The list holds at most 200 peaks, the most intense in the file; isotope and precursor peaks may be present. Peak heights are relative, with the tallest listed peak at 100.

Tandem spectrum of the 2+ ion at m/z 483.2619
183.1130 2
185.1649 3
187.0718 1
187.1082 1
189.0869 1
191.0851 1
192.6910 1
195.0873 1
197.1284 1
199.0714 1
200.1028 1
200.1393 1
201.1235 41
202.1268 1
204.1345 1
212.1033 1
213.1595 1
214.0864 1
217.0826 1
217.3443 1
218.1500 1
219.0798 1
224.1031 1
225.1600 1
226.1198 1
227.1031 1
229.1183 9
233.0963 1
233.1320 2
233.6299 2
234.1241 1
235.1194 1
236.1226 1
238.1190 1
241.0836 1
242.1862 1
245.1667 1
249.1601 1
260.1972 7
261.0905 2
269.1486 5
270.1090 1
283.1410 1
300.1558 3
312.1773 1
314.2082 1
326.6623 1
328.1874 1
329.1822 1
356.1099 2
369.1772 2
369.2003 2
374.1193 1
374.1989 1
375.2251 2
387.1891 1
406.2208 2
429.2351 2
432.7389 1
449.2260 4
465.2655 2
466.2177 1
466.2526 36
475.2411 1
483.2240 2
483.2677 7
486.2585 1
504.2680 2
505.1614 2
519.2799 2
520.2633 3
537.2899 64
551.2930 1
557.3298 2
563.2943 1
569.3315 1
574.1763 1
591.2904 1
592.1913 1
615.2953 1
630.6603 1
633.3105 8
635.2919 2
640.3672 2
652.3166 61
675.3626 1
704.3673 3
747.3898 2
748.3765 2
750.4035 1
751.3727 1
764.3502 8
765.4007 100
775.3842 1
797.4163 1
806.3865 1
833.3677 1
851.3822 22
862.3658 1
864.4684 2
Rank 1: TVIDAPGHR (prob. 0.99)
Mods: none
Precursor mass error: +0.2 ppm
Intensity explained: 76%
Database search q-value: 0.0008
Protein: Elongation factor 1-alpha (TEF1, P02994)
Location: 88-96
Measured neutral mass: 964.509 Da
Cleavage: one end was not made by the enzyme
Order not fixed by the main ion series: H8-R9
Identified fragments: 312.1773 (y2+ +HR), 369.2003 (y3+ +G), 466.2526 (y4+ +P), 233.6299 (y4++), 537.2899 (y5+ +A), 269.1486 (y5++), 652.3166 (y6+ +D), 326.6623 (y6++), 765.4007 (y7+ +I), 864.4684 (y8+ +V), 432.7389 (y8++), 201.1235 (b2+ +TV), 314.2082 (b3+ +I), 429.2351 (b4+ +D), 449.2260 (y4-NH3+), 520.2633 (y5-NH3+), 635.2919 (y6-NH3+), 747.3898 (y7-H2O+), 748.3765 (y7-NH3+), 374.1989 (y7-H2O++), 183.1130 (b2-H2O+), 483.2677 (prec++), 185.1649 (int. VI-CO), 187.0718 (int. DA), 195.0873 (int. GH), 213.1595 (int. VI), 226.1198 (int. APG), 229.1183 (int. ID), 300.1558 (int. IDA), 328.1874 (int. VID), 202.1268 (b2+ M+1)

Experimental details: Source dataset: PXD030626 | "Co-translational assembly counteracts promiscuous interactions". The sample was obtained from Saccharomyces cerevisiae. The sample: material: affinity pull-down eluate. Digestion was done with trypsin. Instrument = Orbitrap Fusion Lumos. Processing: isotope clusters collapsed and converted to charge 1; other peaks left as measured.